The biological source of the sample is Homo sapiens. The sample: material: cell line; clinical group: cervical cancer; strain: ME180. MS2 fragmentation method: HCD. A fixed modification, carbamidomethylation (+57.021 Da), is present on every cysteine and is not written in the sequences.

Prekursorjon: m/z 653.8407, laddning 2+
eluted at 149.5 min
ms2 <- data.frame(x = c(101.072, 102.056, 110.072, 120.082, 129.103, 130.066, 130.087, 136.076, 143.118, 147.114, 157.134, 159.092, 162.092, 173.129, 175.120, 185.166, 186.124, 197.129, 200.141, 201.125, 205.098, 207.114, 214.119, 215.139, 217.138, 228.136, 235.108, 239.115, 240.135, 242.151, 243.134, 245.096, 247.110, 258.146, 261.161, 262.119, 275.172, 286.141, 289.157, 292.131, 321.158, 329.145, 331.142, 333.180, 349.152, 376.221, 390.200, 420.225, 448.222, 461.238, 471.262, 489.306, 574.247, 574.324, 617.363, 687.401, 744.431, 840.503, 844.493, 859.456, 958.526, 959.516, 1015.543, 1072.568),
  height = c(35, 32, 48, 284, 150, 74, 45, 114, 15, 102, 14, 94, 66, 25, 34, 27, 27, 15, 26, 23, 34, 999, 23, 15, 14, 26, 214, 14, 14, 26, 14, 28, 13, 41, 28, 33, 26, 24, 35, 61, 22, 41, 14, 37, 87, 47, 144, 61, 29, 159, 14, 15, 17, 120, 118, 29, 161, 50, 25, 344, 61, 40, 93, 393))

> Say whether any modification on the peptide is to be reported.
No modifications to list.

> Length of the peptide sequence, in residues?
14 residues in total.

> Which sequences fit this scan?
SFGGVDGLLAGGEK
P(correct): 99%

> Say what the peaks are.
{"imm E": 102.06, "imm F": 120.08, "y1-H2O": 129.10, "y1-NH3": 130.09, "y1": 147.11, "internal FG": 205.10, "a2": 207.11, "internal GGV": 214.12, "b2": 235.11, "internal LAG": 242.15, "y2-H2O": 258.15, "internal FGG": 262.12, "internal DGL": 286.14, "b3": 292.13, "a4": 321.16, "internal GGVD": 329.15, "b4-H2O": 331.14, "y3": 333.18, "b4": 349.15, "y4": 390.20, "a5": 420.23, "b5": 448.22, "y5": 461.24, "y6": 574.32, "y7": 687.40, "y8": 744.43, "y9": 859.46, "y10": 958.53, "y11": 1015.54, "y12": 1072.57}